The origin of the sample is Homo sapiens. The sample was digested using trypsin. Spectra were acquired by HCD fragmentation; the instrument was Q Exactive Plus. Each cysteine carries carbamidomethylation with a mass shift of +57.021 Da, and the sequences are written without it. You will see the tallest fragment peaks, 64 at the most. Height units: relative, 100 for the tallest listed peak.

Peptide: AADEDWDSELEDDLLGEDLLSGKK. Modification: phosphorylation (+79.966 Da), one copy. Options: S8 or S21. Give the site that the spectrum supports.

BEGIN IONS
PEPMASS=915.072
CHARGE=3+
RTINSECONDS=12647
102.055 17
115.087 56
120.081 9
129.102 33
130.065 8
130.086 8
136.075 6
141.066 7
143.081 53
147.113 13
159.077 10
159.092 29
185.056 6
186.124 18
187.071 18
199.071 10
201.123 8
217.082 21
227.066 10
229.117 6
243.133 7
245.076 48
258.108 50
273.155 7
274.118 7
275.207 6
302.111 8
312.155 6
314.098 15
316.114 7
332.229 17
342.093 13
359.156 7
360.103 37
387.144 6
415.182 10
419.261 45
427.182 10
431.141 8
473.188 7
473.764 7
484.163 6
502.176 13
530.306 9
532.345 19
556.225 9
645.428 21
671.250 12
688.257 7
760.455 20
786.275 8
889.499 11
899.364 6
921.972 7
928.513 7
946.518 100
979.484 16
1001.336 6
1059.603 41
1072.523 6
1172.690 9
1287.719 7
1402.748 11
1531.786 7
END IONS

Checked against y4 at 419.261, y9 at 946.518 and y10 at 1059.603: S8 fits, no fit for S21. The modification is on S8: AADEDWDS[+79.9663]ELEDDLLGEDLLSGKK.

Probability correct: 0.99
Identified fragments:
102.055 → imm E
115.087 → a2
129.102 → y1-H2O
130.086 → y1-NH3
143.081 → b2
147.113 → y1
159.077 → AD-CO internal
159.092 → imm W
186.124 → GK internal
187.071 → AD internal
201.123 → LS internal
217.082 → DE-CO internal
227.066 → DE-H2O internal
229.117 → DL internal
243.133 → EL internal
245.076 → DE internal
258.108 → b3
273.155 → SGK internal
274.118 → DW-CO internal
275.207 → y2
302.111 → DW internal
316.114 → ADE internal
332.229 → y3
342.093 → DED-H2O internal
360.103 → DED internal
415.182 → LGED internal
419.261 → y4
431.141 → ADED internal
473.188 → LEDD internal
473.764 → y9^2
484.163 → b5-H2O
502.176 → b5
530.306 → y10^2
532.345 → y5
645.428 → y6
688.257 → b6
760.455 → y7
889.499 → y8
921.972 → y17-H3PO4^2
928.513 → y9-H2O
946.518 → y9
979.484 → y18-H3PO4^2
1059.603 → y10
1072.523 → y19-H3PO4^2
1172.690 → y11
1287.719 → y12
1402.748 → y13
1531.786 → y14